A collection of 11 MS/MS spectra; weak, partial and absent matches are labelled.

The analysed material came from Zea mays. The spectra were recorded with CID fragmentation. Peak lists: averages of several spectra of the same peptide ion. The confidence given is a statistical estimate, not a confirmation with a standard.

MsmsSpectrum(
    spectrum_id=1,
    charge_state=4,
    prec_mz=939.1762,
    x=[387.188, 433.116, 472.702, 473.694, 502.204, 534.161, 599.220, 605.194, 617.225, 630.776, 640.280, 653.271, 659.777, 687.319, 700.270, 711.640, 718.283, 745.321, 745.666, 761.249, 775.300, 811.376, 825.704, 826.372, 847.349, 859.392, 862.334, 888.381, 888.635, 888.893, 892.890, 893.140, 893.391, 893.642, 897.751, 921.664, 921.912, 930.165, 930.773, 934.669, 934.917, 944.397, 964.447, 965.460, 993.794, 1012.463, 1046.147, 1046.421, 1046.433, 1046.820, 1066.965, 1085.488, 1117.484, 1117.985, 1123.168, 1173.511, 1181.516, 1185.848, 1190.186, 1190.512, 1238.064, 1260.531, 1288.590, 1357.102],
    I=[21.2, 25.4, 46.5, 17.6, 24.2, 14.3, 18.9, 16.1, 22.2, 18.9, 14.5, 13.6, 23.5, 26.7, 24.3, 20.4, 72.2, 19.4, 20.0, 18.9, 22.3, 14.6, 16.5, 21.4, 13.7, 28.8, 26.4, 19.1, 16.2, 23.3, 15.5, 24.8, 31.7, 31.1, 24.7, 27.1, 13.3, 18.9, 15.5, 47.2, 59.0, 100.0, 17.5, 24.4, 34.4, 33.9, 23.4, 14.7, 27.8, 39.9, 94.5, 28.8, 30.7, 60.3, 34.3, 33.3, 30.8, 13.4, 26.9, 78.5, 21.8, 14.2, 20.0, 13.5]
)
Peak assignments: 944.397 = y9 | 1066.965 = y19++ | 1190.512 = y33+++ | 718.283 = b7 | 1117.985 = y20++ isotope | 934.917 = precursor-NH3++++ | 934.669 = precursor-H2O++++ | 472.702 = y9++ | 993.794 = y27+++ | 1123.168 = y31+++ | 1173.511 = y21-NH3++ | 893.391 = y33++++ isotope | 893.642 = y33++++ 2nd isotope | 1117.484 = y20++ | 862.334 = b9 | 433.116 = internal SDDD | 893.140 = y33++++ | 700.270 = b7-H2O | 502.204 = b5 | 775.300 = b8 | 617.225 = b6 | 387.188 = b4 | 711.640 = y19+++ | 745.666 = y20+++ isotope | 745.321 = y20+++ | 599.220 = b6-H2O | 1046.421 = b11-H2O | 1260.531 = b13-H2O | 847.349 = y8 | 653.271 = y6
Interpretation: ALSDDDTGSTTITLQ(deam)TPGTHYFIC(cam)NVPGHC(cam)ASGMK
Probability correct: 0.70
Competing matches: ALSDDDTGSTTITLQTPGTHYFIC(cam)N(deam)VPGHC(cam)ASGMK (0.15)

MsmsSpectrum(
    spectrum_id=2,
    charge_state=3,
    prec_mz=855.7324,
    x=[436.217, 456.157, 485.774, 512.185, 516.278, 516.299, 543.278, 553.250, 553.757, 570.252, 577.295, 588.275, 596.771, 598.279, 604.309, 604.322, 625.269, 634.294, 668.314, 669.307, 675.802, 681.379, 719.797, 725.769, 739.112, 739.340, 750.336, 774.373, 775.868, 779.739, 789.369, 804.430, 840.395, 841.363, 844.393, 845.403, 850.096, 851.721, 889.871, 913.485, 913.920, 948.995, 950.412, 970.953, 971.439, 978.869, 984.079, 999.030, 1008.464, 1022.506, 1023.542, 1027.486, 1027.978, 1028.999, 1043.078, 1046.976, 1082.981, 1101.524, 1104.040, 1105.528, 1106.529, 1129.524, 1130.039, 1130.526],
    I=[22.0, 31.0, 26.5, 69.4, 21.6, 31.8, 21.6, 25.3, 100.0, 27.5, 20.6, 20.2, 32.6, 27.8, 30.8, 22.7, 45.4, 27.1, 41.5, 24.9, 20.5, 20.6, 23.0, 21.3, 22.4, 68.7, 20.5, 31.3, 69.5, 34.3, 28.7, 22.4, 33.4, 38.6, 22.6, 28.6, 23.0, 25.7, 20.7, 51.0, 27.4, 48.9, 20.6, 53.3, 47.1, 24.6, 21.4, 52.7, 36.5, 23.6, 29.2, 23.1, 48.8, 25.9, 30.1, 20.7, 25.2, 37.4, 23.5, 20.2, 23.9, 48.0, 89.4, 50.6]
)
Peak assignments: 1130.039 = y21++ isotope | 775.868 = y15++ | 512.185 = b4 | 970.953 = y18++ | 1130.526 = y21++ 2nd isotope | 1027.978 = y19++ isotope | 1129.524 = y21++ | 971.439 = y18++ isotope | 625.269 = b5 | 840.395 = y16++ | 604.309 = y12-NH3++ | 913.920 = y17++ | 1027.486 = y19++ | 436.217 = internal HAVQ | 543.278 = y5-NH3 | 889.871 = b16++ | 577.295 = y11++
Interpretation: C(cam)FGFINFENPDAASHAVQELNGK
Probability correct: 0.90
PTMs: carbamidomethylation on C1
Bonds covered: 8 of 22
Order not shown by the fragments: C1-F2, G3-F4, N9-A12, A13-A16, V17-K23

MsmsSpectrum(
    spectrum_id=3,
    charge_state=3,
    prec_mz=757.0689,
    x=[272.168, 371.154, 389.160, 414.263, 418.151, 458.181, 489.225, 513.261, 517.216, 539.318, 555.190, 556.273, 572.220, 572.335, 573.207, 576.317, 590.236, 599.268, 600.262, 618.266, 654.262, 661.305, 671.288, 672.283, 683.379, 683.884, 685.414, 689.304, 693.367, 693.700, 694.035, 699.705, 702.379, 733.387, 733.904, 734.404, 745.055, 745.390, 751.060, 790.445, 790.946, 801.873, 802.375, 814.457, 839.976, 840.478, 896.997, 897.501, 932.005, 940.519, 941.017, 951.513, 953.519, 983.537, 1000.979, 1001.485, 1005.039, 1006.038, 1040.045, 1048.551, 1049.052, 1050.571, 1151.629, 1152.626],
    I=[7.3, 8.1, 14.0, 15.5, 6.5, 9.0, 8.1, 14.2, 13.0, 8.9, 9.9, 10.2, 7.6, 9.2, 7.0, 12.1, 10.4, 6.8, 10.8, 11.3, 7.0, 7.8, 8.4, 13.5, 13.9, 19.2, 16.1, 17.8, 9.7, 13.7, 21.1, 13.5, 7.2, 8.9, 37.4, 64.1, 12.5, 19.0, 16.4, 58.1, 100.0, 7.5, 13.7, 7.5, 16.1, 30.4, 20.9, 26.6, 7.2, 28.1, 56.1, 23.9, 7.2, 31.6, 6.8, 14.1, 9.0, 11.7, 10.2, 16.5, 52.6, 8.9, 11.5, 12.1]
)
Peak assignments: 790.946 = y15++ isotope | 734.404 = y14++ isotope | 790.445 = y15++ | 941.017 = y18++ | 1049.052 = y20++ | 733.904 = y14++ | 840.478 = y16++ isotope | 897.501 = y17++ | 951.513 = y9 | 683.884 = y13++ isotope | 751.060 = precursor-H2O+++ | 839.976 = y16++ | 685.414 = y7 | 414.263 = y4 | 389.160 = b4 | 683.379 = y13++ | 672.283 = b7-H2O | 699.705 = y20+++ | 1152.626 = y11 isotope | 576.317 = y11++ | 1151.629 = y11 | 1040.045 = y20-H2O++ | 572.335 = y6 | 458.181 = b5-H2O | 733.387 = y21+++ | 1050.571 = y10 | 371.154 = b4-H2O | 814.457 = y8 | 932.005 = y18-H2O++ | 573.207 = b6-H2O
Interpretation: ATSESN(deam)VITTITVHELGTPGLK
Probability correct: 0.99
PTMs: deamidation on N6
Bonds covered: 15 of 21
Order not shown by the fragments: S3-E4, T10-I11, G17-T18, P19-K22

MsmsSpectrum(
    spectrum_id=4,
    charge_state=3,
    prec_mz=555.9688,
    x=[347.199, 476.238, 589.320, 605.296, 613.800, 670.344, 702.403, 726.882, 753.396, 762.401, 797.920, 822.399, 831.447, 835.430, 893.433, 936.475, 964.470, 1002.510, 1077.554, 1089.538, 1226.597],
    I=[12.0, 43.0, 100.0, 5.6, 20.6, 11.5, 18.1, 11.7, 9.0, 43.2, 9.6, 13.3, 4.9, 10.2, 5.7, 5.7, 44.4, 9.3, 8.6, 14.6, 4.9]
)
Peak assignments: 589.320 = y5 | 964.470 = b10 | 762.401 = y14++ | 476.238 = y4 | 613.800 = y11++ | 702.403 = y6 | 1089.538 = y10 | 347.199 = y3 | 726.882 = y13++ | 670.344 = y12++ | 835.430 = b9 | 797.920 = y15++ | 1002.510 = y9 | 753.396 = y14-H2O++ | 1077.554 = b11 | 936.475 = a10 | 1226.597 = y11 | 831.447 = y7
Interpretation: AAALIHSGNEILETAR
Probability correct: 0.99
PTMs: none
Bonds covered: 12 of 15
Order not shown by the fragments: G8-N9, T14-R16

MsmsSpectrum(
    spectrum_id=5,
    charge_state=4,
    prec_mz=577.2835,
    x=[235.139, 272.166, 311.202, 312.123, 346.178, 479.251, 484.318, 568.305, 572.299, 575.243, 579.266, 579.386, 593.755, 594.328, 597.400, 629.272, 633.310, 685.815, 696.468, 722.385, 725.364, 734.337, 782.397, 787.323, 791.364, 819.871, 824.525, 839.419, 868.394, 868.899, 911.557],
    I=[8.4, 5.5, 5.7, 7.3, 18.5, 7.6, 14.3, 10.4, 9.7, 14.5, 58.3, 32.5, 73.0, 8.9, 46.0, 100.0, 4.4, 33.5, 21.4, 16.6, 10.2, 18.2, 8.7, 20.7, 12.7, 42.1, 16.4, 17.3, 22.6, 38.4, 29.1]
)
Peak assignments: 629.272 = y14++ | 593.755 = y13++ | 579.266 = y20+++ | 819.871 = y19++ | 868.899 = y20++ isotope | 685.815 = y15++ | 868.394 = y20++ | 787.323 = y9 | 346.178 = y4 | 734.337 = y16++ | 839.419 = b10 | 575.243 = y7 | 791.364 = y18++ | 725.364 = b8 | 782.397 = b9 | 479.251 = internal PGGGPL
Interpretation: ALDVTAPGGGPLAGGERPDGGN(deam)GGGR
Probability correct: 0.90
PTMs: deamidation on N22
Bonds covered: 11 of 25
Order not shown by the fragments: A1-A6, G14-R17, P18-D19, G20-N22, G23-R26

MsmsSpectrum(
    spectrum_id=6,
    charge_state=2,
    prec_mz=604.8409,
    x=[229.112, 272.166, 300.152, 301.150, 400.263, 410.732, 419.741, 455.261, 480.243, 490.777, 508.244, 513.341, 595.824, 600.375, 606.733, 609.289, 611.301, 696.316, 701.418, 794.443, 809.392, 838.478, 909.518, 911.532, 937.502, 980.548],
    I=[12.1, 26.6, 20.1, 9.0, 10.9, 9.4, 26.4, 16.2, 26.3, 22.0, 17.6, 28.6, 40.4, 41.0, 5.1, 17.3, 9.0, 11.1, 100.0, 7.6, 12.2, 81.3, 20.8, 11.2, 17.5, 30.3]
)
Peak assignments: 701.418 = y6 | 838.478 = y7 | 600.375 = y5 | 595.824 = precursor-H2O++ | 980.548 = y9 | 513.341 = y4 | 272.166 = y2 | 419.741 = y7++ | 480.243 = a5 | 490.777 = y9++ | 909.518 = y8 | 300.152 = b3 | 508.244 = b5 | 937.502 = b9 | 609.289 = b6 | 455.261 = y8++ | 809.392 = b8 | 229.112 = b2 | 696.316 = b7 | 400.263 = y3 | 410.732 = y7-H2O++ | 301.150 = b3 isotope
Interpretation: DLAAHTSLKPR
Probability correct: 0.99
PTMs: none
Bonds covered: 8 of 10
Order not shown by the fragments: D1-L2, P10-R11

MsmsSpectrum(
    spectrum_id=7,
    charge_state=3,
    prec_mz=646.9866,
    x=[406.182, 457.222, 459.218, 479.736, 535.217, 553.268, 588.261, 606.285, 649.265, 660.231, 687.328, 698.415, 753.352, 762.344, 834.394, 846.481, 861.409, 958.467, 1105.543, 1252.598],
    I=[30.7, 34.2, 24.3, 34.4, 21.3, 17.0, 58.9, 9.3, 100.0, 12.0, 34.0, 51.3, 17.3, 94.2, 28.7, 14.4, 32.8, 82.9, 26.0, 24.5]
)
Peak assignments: 649.265 = y5 | 762.344 = y6 | 958.467 = y8 | 588.261 = b5 | 479.736 = y8++ | 457.222 = b4 | 687.328 = b6 | 861.409 = y7 | 406.182 = y3 | 834.394 = b7 | 1252.598 = y10 | 459.218 = internal VEMV | 535.217 = y4 | 553.268 = y9++
Interpretation: DIVEMVFFPVINEAC(cam)R
Probability correct: 0.99
PTMs: carbamidomethylation on C15
Bonds covered: 10 of 15
Order not shown by the fragments: D1-E4, A14-R16

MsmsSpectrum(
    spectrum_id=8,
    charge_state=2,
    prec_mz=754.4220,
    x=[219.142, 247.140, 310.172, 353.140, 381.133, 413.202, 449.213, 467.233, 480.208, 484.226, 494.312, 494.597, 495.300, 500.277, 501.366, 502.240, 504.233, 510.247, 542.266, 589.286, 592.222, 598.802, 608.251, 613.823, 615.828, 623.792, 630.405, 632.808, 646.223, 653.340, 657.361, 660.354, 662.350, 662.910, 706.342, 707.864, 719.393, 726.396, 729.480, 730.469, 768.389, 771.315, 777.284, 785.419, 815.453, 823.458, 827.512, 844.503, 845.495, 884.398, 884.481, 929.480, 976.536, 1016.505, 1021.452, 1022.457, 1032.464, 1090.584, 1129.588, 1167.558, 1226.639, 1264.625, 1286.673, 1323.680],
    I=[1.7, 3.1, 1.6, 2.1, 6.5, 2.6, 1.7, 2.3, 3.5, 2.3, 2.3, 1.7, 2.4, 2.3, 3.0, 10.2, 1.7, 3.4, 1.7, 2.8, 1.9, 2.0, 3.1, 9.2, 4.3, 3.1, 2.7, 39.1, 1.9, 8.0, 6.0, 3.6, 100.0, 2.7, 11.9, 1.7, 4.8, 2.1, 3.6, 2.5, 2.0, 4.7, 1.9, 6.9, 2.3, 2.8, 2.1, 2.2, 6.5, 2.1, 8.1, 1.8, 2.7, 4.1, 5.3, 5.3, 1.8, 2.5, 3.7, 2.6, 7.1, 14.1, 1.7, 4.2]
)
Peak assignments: 662.350 = y12++ | 502.240 = y4 | 613.823 = y11++ | 653.340 = y12-H2O++ | 1226.639 = y11 | 1323.680 = y12 | 1016.505 = y9 | 1129.588 = y10 | 510.247 = internal PPLSD | 484.226 = y4-H2O | 929.480 = y8
Interpretation: ALPPLSDIAKPEEK
Probability correct: 0.90
PTMs: none
Bonds covered: 6 of 13
Order not shown by the fragments: A1-L2, D7-K10, P11-K14

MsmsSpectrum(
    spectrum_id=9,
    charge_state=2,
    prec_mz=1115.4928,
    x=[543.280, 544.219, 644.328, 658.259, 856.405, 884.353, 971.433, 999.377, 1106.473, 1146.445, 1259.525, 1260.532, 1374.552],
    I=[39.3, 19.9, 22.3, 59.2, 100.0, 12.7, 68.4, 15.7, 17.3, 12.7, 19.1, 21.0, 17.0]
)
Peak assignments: 856.405 = y8 | 971.433 = y9 | 658.259 = b6 | 543.280 = y5 | 644.328 = y6 | 1260.532 = b11 isotope | 544.219 = b5 | 1259.525 = b11 | 1106.473 = precursor-H2O++ | 1374.552 = b12 | 999.377 = b9 | 1146.445 = b10 | 884.353 = b8
Interpretation: AVEDENPEDFIDPDTPNGQK
Probability correct: 0.90
PTMs: none
Bonds covered: 9 of 19
Order not shown by the fragments: A1-E5, P7-E8, P13-D14, P16-K20

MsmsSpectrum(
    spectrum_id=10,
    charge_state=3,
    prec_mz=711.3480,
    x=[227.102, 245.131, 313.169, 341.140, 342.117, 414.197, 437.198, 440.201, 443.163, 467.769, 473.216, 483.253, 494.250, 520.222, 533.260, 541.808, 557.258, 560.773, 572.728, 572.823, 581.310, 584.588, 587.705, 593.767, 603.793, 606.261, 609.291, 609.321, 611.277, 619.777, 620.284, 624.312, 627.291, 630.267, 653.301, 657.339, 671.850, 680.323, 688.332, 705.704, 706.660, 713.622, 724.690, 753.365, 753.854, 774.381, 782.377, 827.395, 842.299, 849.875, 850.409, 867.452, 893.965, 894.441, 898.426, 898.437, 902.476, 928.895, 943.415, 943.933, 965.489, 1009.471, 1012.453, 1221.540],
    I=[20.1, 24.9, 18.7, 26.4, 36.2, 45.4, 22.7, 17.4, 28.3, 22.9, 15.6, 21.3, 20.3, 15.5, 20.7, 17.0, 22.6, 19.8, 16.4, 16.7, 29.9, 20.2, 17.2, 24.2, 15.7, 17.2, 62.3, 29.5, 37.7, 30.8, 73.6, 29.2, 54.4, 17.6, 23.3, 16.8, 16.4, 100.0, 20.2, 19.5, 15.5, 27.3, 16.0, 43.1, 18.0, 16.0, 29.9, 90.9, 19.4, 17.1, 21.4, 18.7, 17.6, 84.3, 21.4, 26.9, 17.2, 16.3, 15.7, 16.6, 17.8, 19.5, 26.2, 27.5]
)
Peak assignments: 680.323 = y6 | 827.395 = y7 | 894.441 = b9 | 609.291 = y5 | 627.291 = b6 | 414.197 = y7++ | 753.365 = y14++ | 611.277 = y11-NH3++ | 342.117 = b3 | 619.777 = y11++ | 609.321 = internal PETLAP | 443.163 = b4 | 1221.540 = y11-NH3 | 898.437 = y8 | 341.140 = internal PEN | 1012.453 = y9 | 437.198 = y3 | 494.250 = internal PGLPE | 227.102 = internal PE | 753.854 = y14++ isotope | 630.267 = internal PENAFA
Interpretation: DPETLAPGLPENAFATAFDR
Probability correct: 0.99
PTMs: none
Bonds covered: 10 of 19
Order not shown by the fragments: D1-E3, L5-A6, P7-L9, P10-E11, T16-A17, F18-R20

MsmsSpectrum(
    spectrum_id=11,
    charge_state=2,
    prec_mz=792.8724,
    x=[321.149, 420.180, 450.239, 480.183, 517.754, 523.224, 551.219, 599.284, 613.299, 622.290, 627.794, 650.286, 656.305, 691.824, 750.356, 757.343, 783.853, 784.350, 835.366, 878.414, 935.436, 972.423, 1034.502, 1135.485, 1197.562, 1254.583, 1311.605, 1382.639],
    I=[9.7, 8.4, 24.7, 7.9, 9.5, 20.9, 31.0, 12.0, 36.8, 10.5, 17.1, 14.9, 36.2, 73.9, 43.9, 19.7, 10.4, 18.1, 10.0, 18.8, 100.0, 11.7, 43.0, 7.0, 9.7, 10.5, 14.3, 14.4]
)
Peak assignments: 935.436 = y7 | 691.824 = y12++ | 750.356 = y5 | 1034.502 = y8 | 613.299 = y4 | 656.305 = y11++ | 551.219 = b6 | 450.239 = y3 | 523.224 = a6 | 757.343 = y13++ | 878.414 = y6 | 784.350 = precursor-NH3++ | 627.794 = y10++ | 650.286 = b7 | 1382.639 = y12 | 1311.605 = y11 | 599.284 = y9++ | 972.423 = b10 | 1254.583 = y10 | 622.290 = a7 | 783.853 = precursor-H2O++ | 835.366 = b9 | 1197.562 = y9 | 517.754 = y8++ | 1135.485 = b11
Interpretation: AMAGGYVGQHYFQR
Probability correct: 0.99
PTMs: none
Bonds covered: 11 of 13
Order not shown by the fragments: F12-R14